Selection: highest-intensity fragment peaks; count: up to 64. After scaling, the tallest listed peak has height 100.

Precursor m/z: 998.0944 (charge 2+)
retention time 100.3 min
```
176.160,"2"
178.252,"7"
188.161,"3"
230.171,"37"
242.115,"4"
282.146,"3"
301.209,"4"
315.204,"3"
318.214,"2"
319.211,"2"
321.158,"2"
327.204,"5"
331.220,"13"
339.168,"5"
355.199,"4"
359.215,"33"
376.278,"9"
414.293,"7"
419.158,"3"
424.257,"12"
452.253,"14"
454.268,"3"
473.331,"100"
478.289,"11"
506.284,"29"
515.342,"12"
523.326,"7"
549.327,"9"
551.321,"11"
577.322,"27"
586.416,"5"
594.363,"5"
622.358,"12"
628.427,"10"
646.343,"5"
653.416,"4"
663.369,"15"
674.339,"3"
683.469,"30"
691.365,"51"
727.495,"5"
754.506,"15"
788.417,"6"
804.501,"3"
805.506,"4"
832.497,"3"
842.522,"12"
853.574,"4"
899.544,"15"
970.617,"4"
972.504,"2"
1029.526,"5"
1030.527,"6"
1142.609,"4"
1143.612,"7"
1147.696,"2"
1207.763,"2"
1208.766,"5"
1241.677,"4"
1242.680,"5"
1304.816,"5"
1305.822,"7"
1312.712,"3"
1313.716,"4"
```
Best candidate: (+229.16)-EFANPPSGLVAPLPK(+229.16) 99%
Modifications: a TMT 6/10/11-plex tag on the N-terminus and a TMT 6/10/11-plex tag on K15
Elemental formula: C88[13C]8H153N19[15N]2O24
Theoretical neutral mass: 1994.1606 Da
Precursor mass error: +6.8 ppm
Share of listed intensity explained: 74%
Bonds covered: 13 of 14
Taxon: Desulfitobacterium hafniense
Observed mass: 1994.174 Da
Order not shown by the fragments: P6-S7
Fragment ions:
```
176.160,"2" none
178.252,"7" none
188.161,"3" none
230.171,"37" tag ion
242.115,"4" int. PSG
282.146,"3" int. PPS
301.209,"4" none
315.204,"3" none
318.214,"2" none
319.211,"2" none
321.158,"2" none
327.204,"5" none
331.220,"13" a(1)
339.168,"5" int. PPSG
355.199,"4" int. PSGL
359.215,"33" b(1)
376.278,"9" y(1)
414.293,"7" none
419.158,"3" none
424.257,"12" none
452.253,"14" int. PPSGL
454.268,"3" int. PSGLV
473.331,"100" y(2)
478.289,"11" a(2)
506.284,"29" b(2)
515.342,"12" none
523.326,"7" none
549.327,"9" a(3)
551.321,"11" int. PPSGLV
577.322,"27" b(3)
586.416,"5" y(3)
594.363,"5" none
622.358,"12" none
628.427,"10" none
646.343,"5" none
653.416,"4" none
663.369,"15" a(4)
674.339,"3" b(4)-NH3
683.469,"30" y(4)
691.365,"51" b(4)
727.495,"5" none
754.506,"15" y(5)
788.417,"6" b(5)
804.501,"3" none
805.506,"4" none
832.497,"3" none
842.522,"12" none
853.574,"4" y(6)
899.544,"15" none
970.617,"4" none
972.504,"2" b(7)
1029.526,"5" b(8)
1030.527,"6" b(8)+i
1142.609,"4" b(9)
1143.612,"7" none
1147.696,"2" none
1207.763,"2" y(10)
1208.766,"5" none
1241.677,"4" b(10)
1242.680,"5" b(10)+i
1304.816,"5" y(11)
1305.822,"7" y(11)+i
1312.712,"3" b(11)
1313.716,"4" b(11)+i
```

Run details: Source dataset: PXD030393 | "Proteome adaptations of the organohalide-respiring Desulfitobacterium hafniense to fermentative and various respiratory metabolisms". Sample species: Desulfitobacterium hafniense DCB-2. Digested with trypsin. Data were collected with HCD fragmentation on Orbitrap Fusion Lumos.